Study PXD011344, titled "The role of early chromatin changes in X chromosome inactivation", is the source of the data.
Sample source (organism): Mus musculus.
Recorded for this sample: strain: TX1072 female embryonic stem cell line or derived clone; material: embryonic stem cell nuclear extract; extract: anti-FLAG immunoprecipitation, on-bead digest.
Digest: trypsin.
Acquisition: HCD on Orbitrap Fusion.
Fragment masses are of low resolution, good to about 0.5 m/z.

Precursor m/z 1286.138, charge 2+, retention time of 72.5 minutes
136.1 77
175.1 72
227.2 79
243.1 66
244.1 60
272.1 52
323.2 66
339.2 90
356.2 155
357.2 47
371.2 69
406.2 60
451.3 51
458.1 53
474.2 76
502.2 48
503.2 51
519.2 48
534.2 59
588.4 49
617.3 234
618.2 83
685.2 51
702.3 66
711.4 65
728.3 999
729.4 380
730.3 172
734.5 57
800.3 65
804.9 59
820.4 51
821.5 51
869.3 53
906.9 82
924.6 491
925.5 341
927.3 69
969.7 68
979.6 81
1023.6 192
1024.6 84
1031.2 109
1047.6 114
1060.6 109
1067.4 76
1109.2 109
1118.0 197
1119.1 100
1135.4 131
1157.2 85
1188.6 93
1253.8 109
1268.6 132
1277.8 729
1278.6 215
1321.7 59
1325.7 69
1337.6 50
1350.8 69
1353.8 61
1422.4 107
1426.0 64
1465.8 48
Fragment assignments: 406.2 = y3 +QMK; 534.2 = y4 +K; 728.3 = y6 +PP; 924.6 = y8 +PV; 1023.6 = y9 +V; 1350.8 = y12 +DIV; 1465.8 = y13 +D; 969.7 = y17++; 243.1 = b2 +QN; 356.2 = b3 +L; 519.2 = b4 +Y; 711.4 = y6-NH3; 339.2 = b3-NH3; 502.2 = b4-NH3; 617.3 = b5-NH3; 136.1 = immonium Y; 357.2 = b3 13C; 618.2 = b5-NH3 13C; 729.4 = y6 13C; 925.5 = y8 13C; 1024.6 = y9 13C
Peptide candidates: {"QNLYDLDEDDDIVVPVPPKQMK": "99%"}
Molecular formula: C113H179N27O39S
Matched intensity: 47%
Bond coverage: 11 of 21
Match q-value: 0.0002
Protein match: Polymerase delta-interacting protein 3 (Poldip3, Q8BG81)
Protein positions: 179-200
Organism: Mus musculus
Stretches of unproven order: Q1-N2, L6-D9, D11-V13, P15-V16, Q20-K22